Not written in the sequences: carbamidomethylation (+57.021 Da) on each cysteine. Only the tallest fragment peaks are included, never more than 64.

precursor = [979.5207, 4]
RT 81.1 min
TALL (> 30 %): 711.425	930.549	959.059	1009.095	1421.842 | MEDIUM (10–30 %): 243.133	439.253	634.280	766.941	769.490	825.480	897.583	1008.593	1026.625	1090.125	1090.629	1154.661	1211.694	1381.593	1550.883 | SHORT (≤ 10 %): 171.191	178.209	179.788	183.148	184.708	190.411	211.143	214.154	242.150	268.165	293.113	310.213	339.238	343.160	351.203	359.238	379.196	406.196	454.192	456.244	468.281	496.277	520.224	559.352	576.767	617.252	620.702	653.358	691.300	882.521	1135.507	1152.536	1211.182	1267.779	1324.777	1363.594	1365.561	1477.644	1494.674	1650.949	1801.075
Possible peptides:
- QINDYYNQLGDGILEYVGPLVEPGLQEKPLSIALR 0.99
Formula: C178H280N44O55
Calculated mass: 3914.0466 Da
Matched intensity: 88%
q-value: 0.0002
Protein match: DNA-directed RNA polymerase subunit omega (rpoZ, A0QWT1)
Location: 60-94
Precursor neutral mass: 3914.054 Da
Residues whose order the peaks leave open: Q1-I2, N3-Y5, Y6-L9, G10-G12, L14-E15, P19-L20, L25-Q26, P29-L30, S31-I32, A33-R35
Peak labels: 183.148 internal-PL-CO, 211.143 internal-PL, 214.154 a2, 242.150 b2, 243.133 internal-LE, 268.165 internal-GPL, 293.113 internal-EY, 310.213 internal-PLV, 339.238 internal-KPL, 343.160 internal-IND, 359.238 y3, 406.196 internal-LEY, 439.253 internal-PLVE, 454.192 b4-NH3, 468.281 internal-EKPL, 559.352 y5, 617.252 b5-NH3, 620.702 y17+++, 634.280 b5, 653.358 internal-PGLQEK, 711.425 y13++, 766.941 y14-H2O++, 769.490 y7, 825.480 y15++, 897.583 y8, 930.549 y17++, 959.059 y18++, 1008.593 y19++, 1009.095 y19++ isotope, 1026.625 y9, 1090.125 y20++, 1090.629 y20++ isotope, 1135.507 b9-NH3, 1152.536 b9, 1211.182 y22++, 1211.694 y22++ isotope, 1267.779 y11, 1324.777 y12, 1363.594 b12-H2O, 1381.593 b12, 1421.842 y13, 1477.644 b13-NH3, 1494.674 b13, 1550.883 y14

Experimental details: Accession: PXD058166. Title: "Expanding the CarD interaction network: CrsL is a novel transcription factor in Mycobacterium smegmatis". The sample under study is from Mycolicibacterium smegmatis. Anti-FLAG M2 resin immunoprecipitation from lysates, elution with 3x FLAG peptide, tryptic digestion; nanoLC on Acclaim PepMap100 50 cm column coupled to Orbitrap Fusion Lumos, label-free. Recorded for this sample: material: cells; genotype: CarD-FLAG; treatment: anhydrotetracycline induction; dose: 1 ng/mL anhydrotetracycline; time: exponential phase (6 h); medium: Middlebrook 7H9 with 0.2% glycerol and 0.05% Tween 80; extract: anti-FLAG immunoprecipitation eluate. The peptides result from digestion with trypsin. Acquired on Orbitrap Fusion Lumos with HCD.